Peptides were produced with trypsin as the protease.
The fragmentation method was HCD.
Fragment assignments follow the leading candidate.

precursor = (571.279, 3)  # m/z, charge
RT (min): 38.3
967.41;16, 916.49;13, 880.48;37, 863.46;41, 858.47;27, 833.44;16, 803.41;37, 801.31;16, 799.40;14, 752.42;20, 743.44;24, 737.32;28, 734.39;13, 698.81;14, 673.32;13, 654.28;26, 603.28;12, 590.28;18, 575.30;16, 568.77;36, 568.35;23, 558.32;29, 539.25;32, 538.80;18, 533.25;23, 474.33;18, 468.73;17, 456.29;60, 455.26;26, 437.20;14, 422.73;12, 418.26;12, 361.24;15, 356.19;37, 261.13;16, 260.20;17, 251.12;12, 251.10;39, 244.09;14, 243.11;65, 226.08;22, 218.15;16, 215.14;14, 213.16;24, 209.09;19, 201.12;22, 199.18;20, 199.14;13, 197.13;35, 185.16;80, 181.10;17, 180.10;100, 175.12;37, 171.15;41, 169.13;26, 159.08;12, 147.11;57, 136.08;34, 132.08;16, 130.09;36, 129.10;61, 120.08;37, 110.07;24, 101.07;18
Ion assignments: y(1) +K (147.11), y(5) (539.25), y(6) +D (654.28), y(7) +M[Oxidation] (801.31), b(2) +VI (213.16), b(4) +NQ (455.26), b(5) +I (568.35), y(1)-H2O (129.10), y(1)-NH3 (130.09), y(6)-CH4SO (590.28), y(7)-CH4SO (737.32), y(9)-CH4SO (967.41), a(2) (185.16), imm(Q) (101.07)
Best candidate: VINQILTEM[Oxidation]DGM[Oxidation]STK (confidence 0.99)
Mods: oxidation on M9 and oxidation on M12
Elemental formula: C70H122N18O27S2
Protein: Transitional endoplasmic reticulum ATPase (VCP, P55072)
Protein positions: 600-614
Protein's organism: Homo sapiens
Measured neutral mass: 1710.815 Da
Residues whose order the peaks leave open: V1-I2, N3-Q4, L6-E8, G11-T14